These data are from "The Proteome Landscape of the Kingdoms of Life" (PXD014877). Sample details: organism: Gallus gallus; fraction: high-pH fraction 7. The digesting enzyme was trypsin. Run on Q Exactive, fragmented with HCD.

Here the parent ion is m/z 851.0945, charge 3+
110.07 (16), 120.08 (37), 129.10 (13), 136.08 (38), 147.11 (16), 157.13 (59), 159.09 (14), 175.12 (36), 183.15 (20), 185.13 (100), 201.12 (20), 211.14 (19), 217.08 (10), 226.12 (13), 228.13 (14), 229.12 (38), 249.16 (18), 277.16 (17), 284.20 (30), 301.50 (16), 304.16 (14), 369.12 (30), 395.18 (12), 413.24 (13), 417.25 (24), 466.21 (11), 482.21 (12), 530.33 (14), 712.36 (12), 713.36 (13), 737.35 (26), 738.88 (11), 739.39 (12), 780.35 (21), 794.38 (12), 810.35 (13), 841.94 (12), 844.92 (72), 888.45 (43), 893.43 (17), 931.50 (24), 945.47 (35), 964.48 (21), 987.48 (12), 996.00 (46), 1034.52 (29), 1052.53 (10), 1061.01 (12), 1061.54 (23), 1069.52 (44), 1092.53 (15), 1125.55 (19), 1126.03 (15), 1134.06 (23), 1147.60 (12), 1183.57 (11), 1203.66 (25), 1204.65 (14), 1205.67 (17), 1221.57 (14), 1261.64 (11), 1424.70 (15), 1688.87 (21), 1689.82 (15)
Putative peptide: ALVEFTNSPDC(cam)LSK(cm)C(cam)QLLLER
P(correct): 40%
Other candidates: -
Labelled peaks:
- y1, 175.12
- y2, 304.16
- y3, 417.25
- y4, 530.33
- y7, 931.50
- y9, 1204.65
- y11++, 739.39
- y13, 1689.82
- b2, 185.13
- b3, 284.20
- b4, 413.24
- y16-H2O++, 987.48
- y17-H2O++, 1061.01
- y18-H2O++, 1125.55
- y18-NH3++, 1126.03
- a2, 157.13
- F immonium, 120.08